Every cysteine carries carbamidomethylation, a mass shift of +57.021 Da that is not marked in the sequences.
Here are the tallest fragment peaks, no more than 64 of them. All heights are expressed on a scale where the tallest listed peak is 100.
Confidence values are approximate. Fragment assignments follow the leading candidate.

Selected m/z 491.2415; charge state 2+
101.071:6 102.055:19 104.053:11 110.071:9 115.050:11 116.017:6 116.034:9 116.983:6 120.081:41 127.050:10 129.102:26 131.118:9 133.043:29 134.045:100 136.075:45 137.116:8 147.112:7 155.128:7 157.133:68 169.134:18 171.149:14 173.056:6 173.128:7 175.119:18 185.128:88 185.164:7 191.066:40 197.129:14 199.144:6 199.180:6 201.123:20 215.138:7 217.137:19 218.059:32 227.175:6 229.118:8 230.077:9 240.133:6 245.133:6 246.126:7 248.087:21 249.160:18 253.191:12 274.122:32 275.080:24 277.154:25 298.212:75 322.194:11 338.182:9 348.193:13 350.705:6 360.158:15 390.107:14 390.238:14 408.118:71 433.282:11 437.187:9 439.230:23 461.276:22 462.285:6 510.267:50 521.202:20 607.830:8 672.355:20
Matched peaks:
y1 134.05
y2 191.07
y3 248.09
y4 408.12
y5 521.20
b2 185.13
b3 298.21
b4 461.28
y1-H2O 116.03
y2-H2O 173.06
y3-H2O 230.08
y4-H2O 390.11
a2 157.13
a4 433.28
GG internal 115.05
LL-CO internal 199.18
CG internal 218.06
LL internal 227.18
LC-CO internal 246.13
LY-CO internal 249.16
LC internal 274.12
CGG internal 275.08
LY internal 277.15
LLY internal 390.24
YLC internal 437.19
immonium C(cam) 133.04
immonium Y 136.08
Possible sequences:
#1 ALLYLCGGD (0.99)
Mods: only the fixed ones | Elemental formula: C43H68N10O14S | Precursor error: +4.8 ppm | Intensity explained: 62%

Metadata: This one is from Homo sapiens. The sample: material: breast tumour tissue (FFPE) spiked with super-SILAC mix. Fragmentation was done with HCD.